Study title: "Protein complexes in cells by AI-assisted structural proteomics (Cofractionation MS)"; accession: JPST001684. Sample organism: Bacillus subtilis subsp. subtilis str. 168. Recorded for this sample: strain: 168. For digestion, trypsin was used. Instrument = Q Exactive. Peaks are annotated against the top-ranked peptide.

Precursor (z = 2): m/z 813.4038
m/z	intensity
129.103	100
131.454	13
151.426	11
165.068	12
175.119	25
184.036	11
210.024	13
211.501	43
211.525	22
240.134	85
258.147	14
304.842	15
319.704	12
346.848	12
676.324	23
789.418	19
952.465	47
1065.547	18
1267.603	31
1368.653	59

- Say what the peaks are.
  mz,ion
175.12,y1
240.13,b2-H2O
258.15,b2
676.32,y6
789.42,y7
952.47,y8
1065.55,y9
1267.60,y11
1368.65,y12

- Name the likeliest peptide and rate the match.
  EKTDSLYIEGVSER
Certainty: very high, 99%
Runners-up: none close

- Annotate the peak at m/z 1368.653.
  At m/z 1368.653 the ion is y12, which denotes the last 12 residues (TDSLYIEGVSER), charge 1+.

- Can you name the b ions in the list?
  b2.